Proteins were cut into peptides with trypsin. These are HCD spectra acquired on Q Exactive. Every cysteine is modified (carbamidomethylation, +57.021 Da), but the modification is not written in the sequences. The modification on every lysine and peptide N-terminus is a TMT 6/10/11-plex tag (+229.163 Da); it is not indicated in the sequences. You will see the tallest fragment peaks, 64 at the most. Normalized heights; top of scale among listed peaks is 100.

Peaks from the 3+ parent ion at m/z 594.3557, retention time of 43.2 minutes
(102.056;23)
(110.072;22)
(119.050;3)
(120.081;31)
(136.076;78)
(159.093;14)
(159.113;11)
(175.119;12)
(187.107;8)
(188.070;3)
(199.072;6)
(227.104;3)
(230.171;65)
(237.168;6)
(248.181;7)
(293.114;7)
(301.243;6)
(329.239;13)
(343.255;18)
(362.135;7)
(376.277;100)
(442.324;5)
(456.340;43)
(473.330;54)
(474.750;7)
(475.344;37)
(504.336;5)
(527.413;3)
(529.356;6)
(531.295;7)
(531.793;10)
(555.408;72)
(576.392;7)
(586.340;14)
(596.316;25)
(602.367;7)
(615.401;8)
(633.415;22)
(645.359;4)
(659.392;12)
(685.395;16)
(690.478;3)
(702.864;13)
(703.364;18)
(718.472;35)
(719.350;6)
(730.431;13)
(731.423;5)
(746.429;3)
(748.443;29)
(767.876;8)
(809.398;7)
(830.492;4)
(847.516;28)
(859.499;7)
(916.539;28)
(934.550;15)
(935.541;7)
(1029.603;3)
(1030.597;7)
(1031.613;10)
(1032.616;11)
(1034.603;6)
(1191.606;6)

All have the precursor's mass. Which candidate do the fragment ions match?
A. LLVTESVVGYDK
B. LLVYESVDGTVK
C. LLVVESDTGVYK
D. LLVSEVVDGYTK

Candidate B, LLVYESVDGTVK.

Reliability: confident
Peaks accounted for: 102.056 -> E immonium, 136.076 -> Y immonium, 159.113 -> internal SV-CO, 187.107 -> internal SV, 230.171 -> tag ion, 293.114 -> internal YE, 343.255 -> b1, 376.277 -> y1, 456.340 -> b2, 475.344 -> y2, 527.413 -> a3, 555.408 -> b3, 576.392 -> y3, 615.401 -> y4-H2O, 633.415 -> y4, 690.478 -> a4, 718.472 -> b4, 730.431 -> y5-H2O, 731.423 -> y5-NH3, 748.443 -> y5, 830.492 -> y6-NH3, 847.516 -> b5, 916.539 -> b6-H2O, 934.550 -> b6